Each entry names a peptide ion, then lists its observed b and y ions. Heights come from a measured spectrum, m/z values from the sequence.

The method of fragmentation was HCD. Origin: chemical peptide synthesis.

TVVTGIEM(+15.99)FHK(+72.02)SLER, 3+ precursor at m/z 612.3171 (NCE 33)
	1434.705 [0.037] [y11]
	1377.683 [0.010] [y10]
	1264.599 [0.133] [y9]
	1135.556 [0.108] [y8]
	1131.550 [0.021] [b10]
	988.521 [0.328] [y7]
	867.448 [0.030] [y14^2]
	841.453 [0.426] [y6]
	817.914 [0.285] [y13^2]
	768.380 [0.486] [y12^2]
	717.856 [0.351] [y11^2]
	709.853 [0.006] [b12^2]
	704.394 [0.337] [y5]
	689.345 [0.079] [y10^2]
	632.803 [0.160] [y9^2]
	568.282 [0.119] [y8^2]
	504.278 [0.299] [y4]
	494.764 [0.054] [y7^2]
	458.261 [0.005] [b5]
	421.230 [0.055] [y6^2]
	417.246 [0.059] [y3]
	401.239 [0.021] [b4]
	304.162 [0.071] [y2]
	300.192 [0.078] [b3]
	201.123 [1.000] [b2]
	175.119 [0.184] [y1]

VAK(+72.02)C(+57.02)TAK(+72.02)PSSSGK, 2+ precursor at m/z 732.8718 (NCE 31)
	934.484 [0.199] [y9]
	833.436 [0.153] [y8]
	762.399 [0.165] [y7]
	703.344 [0.001] [b6]
	683.338 [0.002] [y12^2]
	647.819 [0.010] [y11^2]
	632.307 [0.020] [b5]
	587.792 [0.005] [b10^2]
	562.283 [1.000] [y6]
	547.761 [0.006] [y10^2]
	467.746 [0.008] [y9^2]
	465.230 [0.038] [y5]
	378.198 [0.068] [y4]
	371.229 [0.368] [b3]
	291.166 [0.088] [y3]
	204.134 [0.067] [y2]
	171.113 [0.063] [b2]
	147.113 [0.035] [y1]

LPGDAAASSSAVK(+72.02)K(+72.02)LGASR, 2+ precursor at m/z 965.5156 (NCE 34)
	1719.887 [0.227] [y17]
	1547.839 [0.137] [y15]
	1476.802 [0.402] [y14]
	1405.765 [0.889] [y13]
	1334.727 [1.000] [y12]
	1247.695 [0.455] [y11]
	1160.663 [0.322] [y10]
	1073.631 [0.210] [y9]
	1002.594 [0.208] [y8]
	908.974 [0.163] [y18^2]
	903.526 [0.294] [y7]
	703.410 [0.195] [y6]
	596.304 [0.117] [b7]
	525.267 [0.115] [b6]
	503.294 [0.271] [y5]
	454.230 [0.121] [b5]
	390.210 [0.342] [y4]
	383.193 [0.246] [b4]
	333.188 [0.062] [y3]
	211.144 [0.086] [b2]
	175.119 [0.504] [y1]

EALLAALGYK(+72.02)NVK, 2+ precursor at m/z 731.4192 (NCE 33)
	1261.751 [0.040] [y11]
	1148.667 [0.329] [y10]
	1035.583 [0.997] [y9]
	964.546 [0.769] [y8]
	893.509 [0.540] [y7]
	780.425 [1.000] [y6]
	723.404 [0.167] [y5]
	658.366 [0.035] [b12^2]
	569.329 [0.133] [b6]
	560.340 [0.287] [y4]
	498.292 [0.122] [b5]
	427.255 [0.064] [b4]
	360.224 [0.250] [y3]
	314.171 [0.651] [b3]
	246.181 [0.028] [y2]
	201.087 [0.825] [b2]
	147.113 [0.297] [y1]

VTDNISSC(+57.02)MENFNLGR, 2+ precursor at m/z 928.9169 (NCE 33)
	1541.683 [0.052] [y13]
	1427.641 [0.057] [y12]
	1314.557 [1.000] [y11]
	1227.525 [0.355] [y10]
	1140.492 [0.250] [y9]
	980.462 [0.130] [y8]
	849.421 [0.163] [y7]
	720.379 [0.166] [y6]
	606.336 [0.080] [y5]
	543.277 [0.091] [b5]
	459.267 [0.125] [y4]
	430.193 [0.200] [b4]
	345.224 [0.106] [y3]
	316.150 [0.076] [b3]
	232.140 [0.139] [y2]
	201.123 [0.177] [b2]
	175.119 [0.236] [y1]

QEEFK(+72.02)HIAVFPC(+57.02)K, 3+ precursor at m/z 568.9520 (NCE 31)
	1301.652 [0.036] [b10]
	971.513 [0.015] [y8]
	788.895 [0.213] [y12^2]
	734.336 [0.076] [b5]
	586.318 [0.015] [y9^2]
	528.261 [0.290] [b8^2]
	492.743 [0.032] [b7^2]
	404.196 [0.097] [y3]
	367.671 [0.109] [b5^2]
	325.670 [0.071] [y5^2]
	307.143 [0.044] [y2]
	147.113 [1.000] [y1]

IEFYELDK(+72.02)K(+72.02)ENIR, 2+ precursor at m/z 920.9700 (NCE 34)
	1598.806 [0.086] [y11]
	1451.738 [0.118] [y10]
	1288.674 [0.187] [y9]
	1159.632 [0.319] [y8]
	1046.548 [0.298] [y7]
	931.521 [0.166] [y6]
	731.405 [0.079] [y5]
	531.289 [0.098] [y4]
	402.246 [0.085] [y3]
	390.202 [0.108] [b3]
	288.203 [1.000] [y2]
	243.134 [0.421] [b2]
	175.119 [0.287] [y1]